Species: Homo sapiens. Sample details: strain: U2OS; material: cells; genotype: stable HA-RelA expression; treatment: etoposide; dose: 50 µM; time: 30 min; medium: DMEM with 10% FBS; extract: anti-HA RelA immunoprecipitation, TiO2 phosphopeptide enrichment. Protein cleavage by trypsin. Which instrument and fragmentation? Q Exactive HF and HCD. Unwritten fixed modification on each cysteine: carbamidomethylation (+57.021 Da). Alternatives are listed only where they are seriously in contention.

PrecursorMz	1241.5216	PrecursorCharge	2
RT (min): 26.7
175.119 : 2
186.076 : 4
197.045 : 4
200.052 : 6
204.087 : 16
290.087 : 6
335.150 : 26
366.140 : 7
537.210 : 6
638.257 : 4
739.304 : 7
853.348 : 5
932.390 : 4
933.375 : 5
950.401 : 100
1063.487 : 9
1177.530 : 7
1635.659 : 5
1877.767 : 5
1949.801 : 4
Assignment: GNNFTANQNNDDNIPNTTSDCR
Match confidence: confident
Modifications: only the fixed ones
Chemical formula: C96H148N34O42S
Mass error: +3.0 ppm
Matched intensity: 80%
From protein: Zinc finger and BTB domain-containing protein 5 (ZBTB5, O15062)
Organism: Homo sapiens
Precursor neutral mass: 2481.029 Da
Stretches of unproven order: G1-A6, N7-Q8, N9-D12, S19-D20
Matched peaks: 175.119 = y_1 | 335.150 = y_2 | 537.210 = y_4 | 638.257 = y_5 | 739.304 = y_6 | 853.348 = y_7 | 932.390 = y_8-18 | 933.375 = y_8-17 | 950.401 = y_8 | 1063.487 = y_9 | 1177.530 = y_10 | 1635.659 = y_14 | 1877.767 = y_16